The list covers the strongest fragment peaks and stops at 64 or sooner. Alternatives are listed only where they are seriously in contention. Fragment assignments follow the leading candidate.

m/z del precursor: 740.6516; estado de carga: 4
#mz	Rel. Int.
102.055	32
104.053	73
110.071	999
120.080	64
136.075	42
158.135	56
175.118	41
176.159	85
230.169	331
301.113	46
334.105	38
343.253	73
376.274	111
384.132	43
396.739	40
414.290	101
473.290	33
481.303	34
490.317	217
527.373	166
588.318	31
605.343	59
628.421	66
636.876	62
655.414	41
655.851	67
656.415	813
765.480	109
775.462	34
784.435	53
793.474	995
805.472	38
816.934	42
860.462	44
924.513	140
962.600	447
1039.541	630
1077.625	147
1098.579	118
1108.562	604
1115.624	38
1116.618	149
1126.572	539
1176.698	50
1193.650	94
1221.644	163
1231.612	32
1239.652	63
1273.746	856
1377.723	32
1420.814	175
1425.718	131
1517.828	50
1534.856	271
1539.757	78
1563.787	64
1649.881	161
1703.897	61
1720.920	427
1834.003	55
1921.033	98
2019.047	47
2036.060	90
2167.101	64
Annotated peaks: [(376.27, "y1 +K(tmt)"), (490.32, "y2 +N"), (605.34, "y3 +D"), (962.60, "y4 +K(tmt)"), (1077.63, "y5 +D"), (1176.70, "y6 +V"), (1273.75, "y7 +P"), (1420.81, "y8 +F"), (1534.86, "y9 +N"), (1649.88, "y10 +D"), (1720.92, "y11 +A"), (1834.00, "y12 +I"), (1921.03, "y13 +S"), (2036.06, "y14 +D"), (2167.10, "y15 +M"), (343.25, "b1 +(tmt)-I"), (414.29, "b2 +A"), (527.37, "b3 +L"), (656.42, "b4 +E"), (793.47, "b5 +H"), (924.51, "b6 +M"), (1039.54, "b7 +D"), (1126.57, "b8 +S"), (1239.65, "b9 +I"), (655.85, "b10++ +A"), (1425.72, "b11 +D"), (1539.76, "b12 +N"), (473.29, "y2-NH3"), (588.32, "y3-NH3"), (1517.83, "y9-NH3"), (816.93, "y10-NH3++"), (1703.90, "y11-NH3"), (2019.05, "y14-NH3"), (775.46, "b5-H2O"), (1108.56, "b8-H2O"), (1221.64, "b9-H2O"), (628.42, "a4"), (765.48, "a5"), (1098.58, "a8"), (301.11, "int(ADN)"), (334.11, "int(MDS)"), (384.13, "int(HMD)"), (784.44, "int(PVDK(tmt)D)"), (102.06, "immonium E"), (104.05, "immonium M"), (110.07, "immonium H"), (120.08, "immonium F"), (230.17, "tag ion")]
Best hit: (tmt)-IALEHMDSIADNFPVDK(tmt)DNK(tmt)
Estimated probability: 99%
Chemical formula: C122[13C]12H214N29[15N]3O40S
Precursor error: +1.5 ppm
Explained intensity: 92%
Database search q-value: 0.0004
Organism: Nematostella vectensis
Neutral mass: 2958.577 Da
Order not fixed by the main ion series: none

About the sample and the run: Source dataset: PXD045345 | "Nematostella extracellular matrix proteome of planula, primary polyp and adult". Material from Nematostella vectensis was analysed. Sample conditions: material: decellularized mesoglea (extracellular matrix). enzyme=trypsin. MS/MS acquired on Q Exactive.